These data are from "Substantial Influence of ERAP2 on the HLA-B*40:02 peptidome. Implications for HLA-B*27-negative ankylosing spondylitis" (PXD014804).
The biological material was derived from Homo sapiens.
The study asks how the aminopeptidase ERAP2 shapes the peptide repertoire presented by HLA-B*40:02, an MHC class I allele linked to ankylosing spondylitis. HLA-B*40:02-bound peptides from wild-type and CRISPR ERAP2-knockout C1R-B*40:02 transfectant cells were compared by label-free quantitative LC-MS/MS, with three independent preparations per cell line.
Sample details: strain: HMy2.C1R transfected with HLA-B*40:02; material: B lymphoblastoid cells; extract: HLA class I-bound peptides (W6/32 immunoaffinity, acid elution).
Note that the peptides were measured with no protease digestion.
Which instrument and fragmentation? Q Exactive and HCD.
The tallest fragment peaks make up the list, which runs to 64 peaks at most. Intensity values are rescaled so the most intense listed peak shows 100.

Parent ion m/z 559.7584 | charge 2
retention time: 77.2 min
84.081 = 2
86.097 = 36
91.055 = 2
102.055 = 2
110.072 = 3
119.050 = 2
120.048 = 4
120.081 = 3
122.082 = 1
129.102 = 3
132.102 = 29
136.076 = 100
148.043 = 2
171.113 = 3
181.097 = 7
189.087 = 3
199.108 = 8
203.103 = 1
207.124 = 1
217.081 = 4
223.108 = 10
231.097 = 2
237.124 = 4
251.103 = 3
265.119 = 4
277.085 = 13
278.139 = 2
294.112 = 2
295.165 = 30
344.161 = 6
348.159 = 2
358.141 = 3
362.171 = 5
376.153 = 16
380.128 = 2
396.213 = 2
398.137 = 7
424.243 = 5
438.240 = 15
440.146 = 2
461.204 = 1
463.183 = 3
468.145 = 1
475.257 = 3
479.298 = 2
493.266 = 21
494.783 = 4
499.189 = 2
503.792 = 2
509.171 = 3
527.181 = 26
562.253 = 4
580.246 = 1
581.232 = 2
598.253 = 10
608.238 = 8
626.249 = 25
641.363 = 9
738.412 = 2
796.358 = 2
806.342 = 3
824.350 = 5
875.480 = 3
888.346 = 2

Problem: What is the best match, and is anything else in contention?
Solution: SYM(ox)EVPTYL
Assignment confidence: 99%
Other contenders: none

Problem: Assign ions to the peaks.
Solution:
imm Y: 136.076
imm L/I: 86.097
y2: 295.165
y1: 132.102
b4: 527.181
b5: 626.249
y4: 493.266
internal M(ox)EV: 376.153
internal M(ox)E: 277.085
a5: 598.253
a2: 223.108
b5-H2O: 608.238
internal PT: 199.108
internal PT-H2O: 181.097
b3: 398.137
internal PTY-H2O: 344.161
internal PTY: 362.171
b7: 824.350
b5-CH4SO: 562.253
internal TY: 265.119
internal TY-CO: 237.124
b4-H2O: 509.171
internal PT-CO: 171.113
y4-H2O: 475.257
b4-CH4SO: 463.183
b7-H2O: 806.342
b2: 251.103
internal M(ox)EV-H2O: 358.141
internal YM(ox)E: 440.146
a4: 499.189
b3-H2O: 380.128
y3: 396.213
a7: 796.358
imm E: 102.055

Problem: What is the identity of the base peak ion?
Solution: m/z 136.076, ion imm Y, the immonium ion of tyrosine.